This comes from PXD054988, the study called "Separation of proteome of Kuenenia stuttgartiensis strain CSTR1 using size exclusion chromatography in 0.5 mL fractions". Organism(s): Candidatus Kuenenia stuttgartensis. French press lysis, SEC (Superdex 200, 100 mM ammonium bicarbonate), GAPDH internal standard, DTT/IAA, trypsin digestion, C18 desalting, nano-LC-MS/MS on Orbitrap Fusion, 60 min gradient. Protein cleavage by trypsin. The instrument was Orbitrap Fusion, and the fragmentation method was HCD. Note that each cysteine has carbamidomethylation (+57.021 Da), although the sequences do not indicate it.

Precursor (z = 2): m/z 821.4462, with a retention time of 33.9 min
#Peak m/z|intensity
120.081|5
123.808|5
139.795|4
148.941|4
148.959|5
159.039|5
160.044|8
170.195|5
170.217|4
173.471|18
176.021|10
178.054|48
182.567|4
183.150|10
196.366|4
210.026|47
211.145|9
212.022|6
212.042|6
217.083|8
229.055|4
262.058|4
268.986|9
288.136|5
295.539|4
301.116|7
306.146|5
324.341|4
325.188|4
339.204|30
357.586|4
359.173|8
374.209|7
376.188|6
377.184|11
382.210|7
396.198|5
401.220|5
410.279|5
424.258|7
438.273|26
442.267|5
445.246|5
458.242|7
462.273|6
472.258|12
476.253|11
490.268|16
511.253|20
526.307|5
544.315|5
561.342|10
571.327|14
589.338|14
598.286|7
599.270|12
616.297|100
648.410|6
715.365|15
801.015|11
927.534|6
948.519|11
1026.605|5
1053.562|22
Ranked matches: {"LGFTAVPIQVPIGNES": "90%"}
Modified residues: none | Elemental formula: C75H120N18O23 | Error: +0.3 ppm | Source protein: Elongation factor G (fusA, Q1Q141) | Protein positions: 151-166 | Cleavage: one end was not made by the enzyme
Peak annotations: 616.297 [y6] | 715.365 [y7] | 1053.562 [y10] | 490.268 [b5] | 589.338 [b6] | 927.534 [b9] | 1026.605 [b10] | 217.083 [y2-18] | 598.286 [y6-18] | 599.270 [y6-17] | 401.220 [b4-18] | 472.258 [b5-18] | 571.327 [b6-18] | 462.273 [a5] | 561.342 [a6] | 288.136 [int(GFT-18)] | 301.116 [int(GNE)] | 306.146 [int(GFT)] | 325.188 [int(QVP)] | 339.204 [int(PIQ)] | 377.184 [int(GFTA)] | 382.210 [int(PIGN)] | 438.273 [int(VPIQ)] | 511.253 [int(PIGNE)] | 648.410 [int(PIQVPI)] | 120.081 [imm F]